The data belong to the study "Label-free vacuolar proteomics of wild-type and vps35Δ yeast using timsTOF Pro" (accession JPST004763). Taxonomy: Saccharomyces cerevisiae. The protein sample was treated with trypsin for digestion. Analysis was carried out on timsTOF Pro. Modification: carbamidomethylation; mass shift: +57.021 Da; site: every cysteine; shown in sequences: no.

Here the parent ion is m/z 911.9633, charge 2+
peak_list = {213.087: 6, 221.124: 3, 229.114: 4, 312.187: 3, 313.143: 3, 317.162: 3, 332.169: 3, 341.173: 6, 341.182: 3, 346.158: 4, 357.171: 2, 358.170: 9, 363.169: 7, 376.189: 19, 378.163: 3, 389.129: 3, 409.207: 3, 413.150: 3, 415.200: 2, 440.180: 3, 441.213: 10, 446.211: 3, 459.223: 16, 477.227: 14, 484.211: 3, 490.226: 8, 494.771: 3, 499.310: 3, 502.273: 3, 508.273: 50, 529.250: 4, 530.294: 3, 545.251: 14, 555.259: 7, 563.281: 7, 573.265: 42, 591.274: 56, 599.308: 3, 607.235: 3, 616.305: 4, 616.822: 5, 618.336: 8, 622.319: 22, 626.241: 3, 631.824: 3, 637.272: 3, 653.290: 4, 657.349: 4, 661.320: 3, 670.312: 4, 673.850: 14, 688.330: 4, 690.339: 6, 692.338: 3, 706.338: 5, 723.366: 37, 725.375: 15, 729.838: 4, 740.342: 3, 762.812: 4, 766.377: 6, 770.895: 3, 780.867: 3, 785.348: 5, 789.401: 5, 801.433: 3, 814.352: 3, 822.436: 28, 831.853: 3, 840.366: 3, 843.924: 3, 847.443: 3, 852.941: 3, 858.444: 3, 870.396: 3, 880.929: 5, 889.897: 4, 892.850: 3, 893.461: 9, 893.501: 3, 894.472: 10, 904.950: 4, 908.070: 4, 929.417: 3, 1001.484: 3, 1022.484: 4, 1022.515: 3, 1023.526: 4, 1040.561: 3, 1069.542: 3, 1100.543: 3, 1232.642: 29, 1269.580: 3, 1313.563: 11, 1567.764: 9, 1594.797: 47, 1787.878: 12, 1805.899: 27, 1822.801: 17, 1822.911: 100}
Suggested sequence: EVFTNPLEAVTNPTYK 0.99
Molecular formula: C83H127N19O27
Calculated mass: 1821.9149 Da
Precursor error: -1.6 ppm
Bonds covered: 12 of 15
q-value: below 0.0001
Protein's organism: Saccharomyces cerevisiae
Annotated peaks: parent at 1822.911; b5 at 591.274; y4 at 508.273; y14 at 1594.797; b5-H2O at 573.265; y6 at 723.366; y11 at 1232.642; y7 at 822.436; y5 at 622.319; b3 at 376.189; b4-H2O at 459.223; b4 at 477.227; y12^2 at 673.850; b3-H2O at 358.170; y8 at 893.461; a5 at 563.281; y11^2 at 616.822; y6-NH3 at 706.338; y14-NH3^2 at 789.401; b2 at 229.114; b6 at 688.330; b6-H2O at 670.312; y9 M+1 at 1023.526; y9 at 1022.515; b9 at 1001.484; y15^2 at 847.443; b10 at 1100.543